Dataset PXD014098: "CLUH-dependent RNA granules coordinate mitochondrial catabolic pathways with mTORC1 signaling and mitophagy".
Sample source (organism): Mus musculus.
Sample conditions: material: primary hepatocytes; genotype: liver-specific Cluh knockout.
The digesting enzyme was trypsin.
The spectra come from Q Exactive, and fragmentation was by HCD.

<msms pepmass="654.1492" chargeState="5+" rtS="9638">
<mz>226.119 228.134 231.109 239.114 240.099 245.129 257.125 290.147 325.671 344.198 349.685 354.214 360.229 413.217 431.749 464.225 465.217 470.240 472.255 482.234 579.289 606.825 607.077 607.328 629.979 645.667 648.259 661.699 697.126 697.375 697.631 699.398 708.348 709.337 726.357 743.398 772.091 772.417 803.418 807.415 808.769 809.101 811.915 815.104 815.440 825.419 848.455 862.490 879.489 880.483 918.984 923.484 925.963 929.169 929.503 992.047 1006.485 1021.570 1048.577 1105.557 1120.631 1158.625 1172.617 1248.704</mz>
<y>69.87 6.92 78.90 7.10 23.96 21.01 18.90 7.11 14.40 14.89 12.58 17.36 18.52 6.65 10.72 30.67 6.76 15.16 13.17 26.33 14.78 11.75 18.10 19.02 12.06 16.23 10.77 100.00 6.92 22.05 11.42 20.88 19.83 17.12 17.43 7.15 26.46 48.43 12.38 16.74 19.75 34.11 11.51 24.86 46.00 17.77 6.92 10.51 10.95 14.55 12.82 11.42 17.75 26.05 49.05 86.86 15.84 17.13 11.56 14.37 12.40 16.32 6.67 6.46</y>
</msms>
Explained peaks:
| m/z | ion |
|---|---|
| 1021.57 | y(8) |
| 1120.63 | y(9) |
| 1248.70 | y(11) |
| 815.44 | y(14)^2 |
| 879.49 | y(15)^2 |
| 992.05 | y(17)^2 |
| 661.70 | y(17)^3 |
| 1048.58 | y(18)^2 |
| 699.40 | y(18)^3 |
| 772.09 | y(20)^3 |
| 929.17 | y(24)^3 |
| 257.13 | b(2) |
| 482.23 | b(4) |
| 579.29 | b(5) |
| 726.36 | b(6) |
| 825.42 | b(7) |
| 239.11 | b(2)-H2O |
| 240.10 | b(2)-NH3 |
| 464.23 | b(4)-H2O |
| 708.35 | b(6)-H2O |
| 709.34 | b(6)-NH3 |
| 807.42 | b(7)-H2O |
| 226.12 | internal QP |
| 228.13 | internal VQ |
| 245.13 | internal PF |
| 344.20 | internal PFV |
| 354.21 | internal PQK |
| 470.24 | internal PQPF |
| 472.26 | internal QPFV |
| 929.50 | y(24)^3+i |
Ranking:
* QQPQPFVQSMLPQKPHFGAVEETFRIVK (prob. 90%)
Mods: none | Molecular formula: C150H232N40O40S | Precursor error: +0.8 ppm | Bond coverage: 13 of 27 | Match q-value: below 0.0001 | Protein: Hydroxysteroid dehydrogenase-like protein 2 (Hsdl2, Q2TPA8) | Measured neutral mass: 3265.710 Da